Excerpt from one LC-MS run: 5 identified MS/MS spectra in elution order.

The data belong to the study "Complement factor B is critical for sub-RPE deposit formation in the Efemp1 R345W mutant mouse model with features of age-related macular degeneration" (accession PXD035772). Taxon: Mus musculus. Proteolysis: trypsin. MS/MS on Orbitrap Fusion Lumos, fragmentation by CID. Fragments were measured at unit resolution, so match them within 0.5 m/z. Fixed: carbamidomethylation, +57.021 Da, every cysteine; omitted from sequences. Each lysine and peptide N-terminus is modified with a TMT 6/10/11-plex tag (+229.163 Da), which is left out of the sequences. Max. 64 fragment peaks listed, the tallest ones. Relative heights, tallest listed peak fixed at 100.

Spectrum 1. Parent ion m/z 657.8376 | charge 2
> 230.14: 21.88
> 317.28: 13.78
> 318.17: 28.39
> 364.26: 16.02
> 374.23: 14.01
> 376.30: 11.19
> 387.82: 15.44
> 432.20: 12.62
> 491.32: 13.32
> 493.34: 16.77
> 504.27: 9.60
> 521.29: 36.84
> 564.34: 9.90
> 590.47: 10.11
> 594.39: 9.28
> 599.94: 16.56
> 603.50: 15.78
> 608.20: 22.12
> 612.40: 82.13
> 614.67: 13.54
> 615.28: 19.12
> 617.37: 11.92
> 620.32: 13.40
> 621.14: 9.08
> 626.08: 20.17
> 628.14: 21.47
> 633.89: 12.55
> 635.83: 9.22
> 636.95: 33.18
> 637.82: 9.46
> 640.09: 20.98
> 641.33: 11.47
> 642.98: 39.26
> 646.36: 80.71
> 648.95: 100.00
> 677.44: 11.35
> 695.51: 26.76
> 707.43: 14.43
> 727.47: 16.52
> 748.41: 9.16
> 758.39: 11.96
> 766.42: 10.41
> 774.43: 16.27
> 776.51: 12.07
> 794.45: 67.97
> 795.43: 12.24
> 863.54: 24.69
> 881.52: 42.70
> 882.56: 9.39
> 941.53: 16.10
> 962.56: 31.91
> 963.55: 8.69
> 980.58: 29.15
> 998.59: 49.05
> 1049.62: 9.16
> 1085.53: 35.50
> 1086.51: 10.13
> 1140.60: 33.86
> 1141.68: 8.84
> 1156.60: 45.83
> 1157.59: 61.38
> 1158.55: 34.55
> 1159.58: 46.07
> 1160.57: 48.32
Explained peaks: 317.28 [b1]; 318.17 [y2-NH3]; 374.23 [b2]; 493.34 [a3]; 504.27 [y4-NH3 or b3-NH3]; 521.29 [y4]; 620.32 [y5]; 648.95 [parent-H2O++]; 677.44 [b5-H2O]; 695.51 [b5]; 707.43 [y6]; 776.51 [b6-H2O]; 794.45 [y7]; 795.43 [y7 M+1]; 863.54 [b7-H2O]; 881.52 [b7]; 882.56 [b7 M+1]; 941.53 [y8]; 962.56 [b8-H2O]; 963.55 [b8-H2O M+1]; 980.58 [b8]; 998.59 [y9]; 1140.60 [b9]; 1141.68 [b9 M+1]
Rank 1: SGFSSVSVCR, 99%
PTMs: only the fixed ones

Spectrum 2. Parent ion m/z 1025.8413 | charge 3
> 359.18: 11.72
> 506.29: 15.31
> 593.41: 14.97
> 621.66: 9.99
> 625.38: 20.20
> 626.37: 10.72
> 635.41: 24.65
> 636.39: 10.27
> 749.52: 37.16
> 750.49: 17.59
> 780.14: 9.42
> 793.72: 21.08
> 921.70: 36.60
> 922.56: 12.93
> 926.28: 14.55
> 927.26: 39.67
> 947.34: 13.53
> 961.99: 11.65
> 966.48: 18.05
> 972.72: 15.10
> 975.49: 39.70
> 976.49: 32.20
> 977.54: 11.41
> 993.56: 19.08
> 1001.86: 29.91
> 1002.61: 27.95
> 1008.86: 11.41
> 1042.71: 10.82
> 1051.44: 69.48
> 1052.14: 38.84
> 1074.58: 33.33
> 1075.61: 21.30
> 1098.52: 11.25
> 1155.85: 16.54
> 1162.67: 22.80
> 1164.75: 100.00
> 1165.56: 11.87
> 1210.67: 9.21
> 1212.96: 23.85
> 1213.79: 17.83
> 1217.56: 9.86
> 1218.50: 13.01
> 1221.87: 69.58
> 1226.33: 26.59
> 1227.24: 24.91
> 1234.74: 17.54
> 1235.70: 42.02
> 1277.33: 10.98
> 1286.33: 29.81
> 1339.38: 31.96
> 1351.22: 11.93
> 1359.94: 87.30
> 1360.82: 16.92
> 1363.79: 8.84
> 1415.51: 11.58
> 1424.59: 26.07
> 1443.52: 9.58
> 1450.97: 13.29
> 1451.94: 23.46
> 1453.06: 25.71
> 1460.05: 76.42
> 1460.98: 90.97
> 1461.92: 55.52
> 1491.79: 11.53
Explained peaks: 359.18 [b1]; 506.29 [b2]; 625.38 [y5]; 626.37 [y5 M+1]; 635.41 [b3]; 636.39 [b3 M+1]; 749.52 [b4]; 750.49 [b4 M+1]; 793.72 [b11++]; 921.70 [b13++]; 975.49 [b6]; 1001.86 [y16++]; 1051.44 [y17++]; 1074.58 [b7]; 1075.61 [b7 M+1]; 1098.52 [b16++]; 1226.33 [b18++]; 1234.74 [y10]
Rank 1: EFENPEVPREEQQPQQQQPQPQR, 99%
PTMs: only the fixed ones

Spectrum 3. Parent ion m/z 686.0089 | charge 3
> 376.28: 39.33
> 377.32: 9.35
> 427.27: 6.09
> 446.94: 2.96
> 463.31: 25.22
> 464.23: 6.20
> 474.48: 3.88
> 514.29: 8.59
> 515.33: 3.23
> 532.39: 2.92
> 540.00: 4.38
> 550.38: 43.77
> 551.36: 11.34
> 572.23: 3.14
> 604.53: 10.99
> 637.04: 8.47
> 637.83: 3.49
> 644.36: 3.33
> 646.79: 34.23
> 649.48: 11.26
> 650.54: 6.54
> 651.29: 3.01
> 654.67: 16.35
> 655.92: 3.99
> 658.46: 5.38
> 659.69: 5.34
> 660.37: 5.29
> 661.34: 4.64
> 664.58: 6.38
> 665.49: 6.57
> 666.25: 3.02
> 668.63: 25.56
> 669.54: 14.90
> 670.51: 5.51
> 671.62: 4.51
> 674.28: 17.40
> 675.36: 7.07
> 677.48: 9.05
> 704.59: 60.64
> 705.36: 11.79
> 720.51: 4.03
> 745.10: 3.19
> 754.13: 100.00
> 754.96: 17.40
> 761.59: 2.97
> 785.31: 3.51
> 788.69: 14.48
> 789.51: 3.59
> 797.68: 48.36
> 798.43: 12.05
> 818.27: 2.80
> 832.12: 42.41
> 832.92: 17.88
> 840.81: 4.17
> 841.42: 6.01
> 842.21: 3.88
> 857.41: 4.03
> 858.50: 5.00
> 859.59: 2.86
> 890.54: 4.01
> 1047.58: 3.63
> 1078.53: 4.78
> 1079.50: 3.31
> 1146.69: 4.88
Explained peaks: 376.28 [y1]; 377.32 [y1 M+1]; 463.31 [y2]; 464.23 [y2 M+1]; 532.39 [y3-H2O]; 550.38 [y3]; 551.36 [y3 M+1]; 604.53 [b9++]; 649.48 [y4]; 660.37 [b4]; 668.63 [b10++]; 704.59 [b11++]; 720.51 [y5]; 754.13 [b12++]; 761.59 [b5]; 788.69 [b13-H2O++]; 797.68 [b13++]; 832.12 [b14-H2O++]; 890.54 [b6]; 1078.53 [b8]; 1079.50 [b8 M+1]
Rank 1: TEEATEGMEEAVSSK, 99%
PTMs: only the fixed ones

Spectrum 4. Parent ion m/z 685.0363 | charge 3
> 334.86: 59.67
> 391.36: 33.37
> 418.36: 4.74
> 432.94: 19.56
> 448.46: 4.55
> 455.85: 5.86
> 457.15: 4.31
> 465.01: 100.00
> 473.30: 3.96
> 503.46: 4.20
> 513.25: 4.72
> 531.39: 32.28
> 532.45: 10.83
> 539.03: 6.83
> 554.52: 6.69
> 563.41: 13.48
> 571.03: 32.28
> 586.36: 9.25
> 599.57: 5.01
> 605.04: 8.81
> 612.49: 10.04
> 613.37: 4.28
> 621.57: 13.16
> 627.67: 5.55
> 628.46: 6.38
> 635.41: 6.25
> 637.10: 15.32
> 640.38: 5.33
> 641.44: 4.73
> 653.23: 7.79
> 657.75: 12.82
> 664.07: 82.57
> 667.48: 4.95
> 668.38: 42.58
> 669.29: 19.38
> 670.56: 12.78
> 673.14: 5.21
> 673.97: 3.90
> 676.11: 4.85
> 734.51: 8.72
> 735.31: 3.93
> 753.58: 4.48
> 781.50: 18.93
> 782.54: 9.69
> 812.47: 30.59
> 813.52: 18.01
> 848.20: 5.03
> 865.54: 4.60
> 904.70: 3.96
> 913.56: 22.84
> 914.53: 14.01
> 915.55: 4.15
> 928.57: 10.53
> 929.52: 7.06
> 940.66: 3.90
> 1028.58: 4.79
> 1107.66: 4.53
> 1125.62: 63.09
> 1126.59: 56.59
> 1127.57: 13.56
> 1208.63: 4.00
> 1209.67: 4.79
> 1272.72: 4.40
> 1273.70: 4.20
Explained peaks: 334.86 [b4++]; 391.36 [b5++]; 418.36 [b2]; 465.01 [b6++]; 473.30 [y4]; 503.46 [a3]; 531.39 [b3]; 532.45 [b3 M+1]; 563.41 [y10++]; 571.03 [b8++]; 586.36 [y5]; 612.49 [b9-H2O++]; 621.57 [b9++]; 637.10 [y11++]; 640.38 [a4]; 668.38 [b4]; 669.29 [b4 M+1]; 734.51 [b11++]; 781.50 [b5]; 782.54 [b5 M+1]; 812.47 [y7]; 813.52 [y7 M+1]; 848.20 [b13++]; 904.70 [b14++]; 913.56 [y8]; 914.53 [y8 M+1]; 928.57 [b6]; 929.52 [b6 M+1]; 1028.58 [y9]; 1107.66 [y10-H2O]; 1125.62 [y10]; 1126.59 [y10 M+1]; 1272.72 [y11]; 1273.70 [y11 M+1]
Rank 1: TSIHIM(+15.99)PDTPEINLAR, 99%
PTMs: oxidation on M6

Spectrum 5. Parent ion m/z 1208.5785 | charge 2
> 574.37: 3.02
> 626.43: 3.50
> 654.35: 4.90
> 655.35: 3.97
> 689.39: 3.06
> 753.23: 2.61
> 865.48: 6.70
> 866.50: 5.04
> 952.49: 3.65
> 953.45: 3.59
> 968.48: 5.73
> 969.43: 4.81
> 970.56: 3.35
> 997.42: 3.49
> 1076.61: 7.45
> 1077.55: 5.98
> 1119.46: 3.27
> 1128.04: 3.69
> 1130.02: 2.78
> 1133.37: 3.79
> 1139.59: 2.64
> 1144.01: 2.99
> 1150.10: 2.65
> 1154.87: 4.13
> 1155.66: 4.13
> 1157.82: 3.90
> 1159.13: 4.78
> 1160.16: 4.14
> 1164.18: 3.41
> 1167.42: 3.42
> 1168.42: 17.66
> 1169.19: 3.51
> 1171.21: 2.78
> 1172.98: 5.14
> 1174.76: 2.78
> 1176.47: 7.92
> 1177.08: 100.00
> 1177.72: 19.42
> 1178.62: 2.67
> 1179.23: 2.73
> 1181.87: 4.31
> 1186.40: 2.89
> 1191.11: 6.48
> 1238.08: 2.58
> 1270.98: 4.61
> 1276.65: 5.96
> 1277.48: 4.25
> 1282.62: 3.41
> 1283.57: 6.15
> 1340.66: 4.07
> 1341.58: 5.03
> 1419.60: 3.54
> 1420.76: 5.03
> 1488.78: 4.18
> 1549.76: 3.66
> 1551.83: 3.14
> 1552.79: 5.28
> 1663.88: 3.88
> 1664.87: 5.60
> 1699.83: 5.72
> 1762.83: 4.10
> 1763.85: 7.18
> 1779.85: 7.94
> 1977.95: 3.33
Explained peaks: 626.43 [a3]; 654.35 [b3]; 753.23 [y4]; 865.48 [b5]; 997.42 [y6]; 1076.61 [b7]; 1077.55 [b7 M+1]; 1155.66 [b8-H2O]; 1340.66 [y9]; 1419.60 [b10]; 1551.83 [y11]; 1663.88 [b12]; 1762.83 [y13]
Rank 1: YNFPNPNPFVEDDM(+15.99)DK, 90%
PTMs: oxidation on M14